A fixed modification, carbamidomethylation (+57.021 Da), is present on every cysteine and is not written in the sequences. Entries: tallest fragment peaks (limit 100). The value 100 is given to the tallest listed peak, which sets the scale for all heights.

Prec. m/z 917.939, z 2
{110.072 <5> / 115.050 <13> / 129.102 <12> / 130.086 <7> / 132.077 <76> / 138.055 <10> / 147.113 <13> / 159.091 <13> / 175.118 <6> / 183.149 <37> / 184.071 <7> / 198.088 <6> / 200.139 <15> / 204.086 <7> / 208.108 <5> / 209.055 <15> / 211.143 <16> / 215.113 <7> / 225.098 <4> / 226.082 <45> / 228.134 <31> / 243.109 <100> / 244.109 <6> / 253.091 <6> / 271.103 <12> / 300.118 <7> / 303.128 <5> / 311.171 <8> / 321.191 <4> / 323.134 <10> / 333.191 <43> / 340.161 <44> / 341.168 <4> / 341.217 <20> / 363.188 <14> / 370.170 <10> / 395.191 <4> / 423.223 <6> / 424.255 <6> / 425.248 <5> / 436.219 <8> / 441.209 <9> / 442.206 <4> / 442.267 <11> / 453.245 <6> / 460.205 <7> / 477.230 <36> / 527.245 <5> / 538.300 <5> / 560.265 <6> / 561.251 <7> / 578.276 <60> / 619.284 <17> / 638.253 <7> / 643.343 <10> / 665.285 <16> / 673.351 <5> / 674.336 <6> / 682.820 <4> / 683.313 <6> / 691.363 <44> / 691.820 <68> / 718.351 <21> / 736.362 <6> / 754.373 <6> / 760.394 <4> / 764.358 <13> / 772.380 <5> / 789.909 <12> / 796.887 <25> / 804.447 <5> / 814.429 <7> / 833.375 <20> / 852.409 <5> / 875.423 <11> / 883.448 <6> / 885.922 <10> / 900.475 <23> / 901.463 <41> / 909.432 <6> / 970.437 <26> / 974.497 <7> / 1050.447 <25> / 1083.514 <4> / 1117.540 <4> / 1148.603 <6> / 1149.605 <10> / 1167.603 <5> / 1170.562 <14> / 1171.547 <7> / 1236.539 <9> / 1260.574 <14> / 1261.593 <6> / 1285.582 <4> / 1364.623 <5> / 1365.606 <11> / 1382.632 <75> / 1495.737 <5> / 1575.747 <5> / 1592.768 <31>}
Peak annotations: 243.109 [b2], 1382.632 [y12], 691.820 [y12^2+], 226.082 [b2-NH3], 340.161 [b3], 333.191 [y2], 183.149 [internal PL-CO], 1592.768 [y14], 970.437 [y8], 796.887 [y14^2+], 718.351 [y6], 833.375 [y7], 619.284 [y5], 211.143 [internal PL], 665.285 [internal PDSIHD], 1170.562 [y10], 147.113 [y1], 159.091 [Imm-W], 129.102 [y1-H2O], 1365.606 [y12-NH3], 323.134 [b3-NH3], 436.219 [b4-NH3], 130.086 [y1-NH3], 215.113 [a2], 300.118 [internal PDS], 453.245 [b4], 683.313 [y12-NH3^2+], 253.091 [internal HD], 423.223 [internal PLPD], 909.432 [p-NH3^2+], 110.072 [Imm-H], 425.248 [a4], 1575.747 [y14-NH3], 1364.623 [y12-H2O], 852.409 [y15-NH3^2+], 1083.514 [y9], 1285.582 [y11], 225.098 [b2-H2O], 682.820 [y12-H2O^2+]
Suggested sequence: NQPLPDSIHDVGNDWK
Confidence in the match: almost certain
Competing matches: none
PTMs: none
Formula: C80H119N23O27
Theoretical neutral mass: 1833.8646 Da
Intensity explained: 50%
Cleavages seen: 12 of 15
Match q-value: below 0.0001
Observed mass: 1833.863 Da
Residues the ladder does not order: N1-Q2, G12-D14

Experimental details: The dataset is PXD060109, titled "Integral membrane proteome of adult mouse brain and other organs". The sample derives from Mus musculus. The sample: genotype: wild type; material: kidney; extract: integral membrane fraction (carbonate-extracted); time: adult. Cleavage enzyme: trypsin.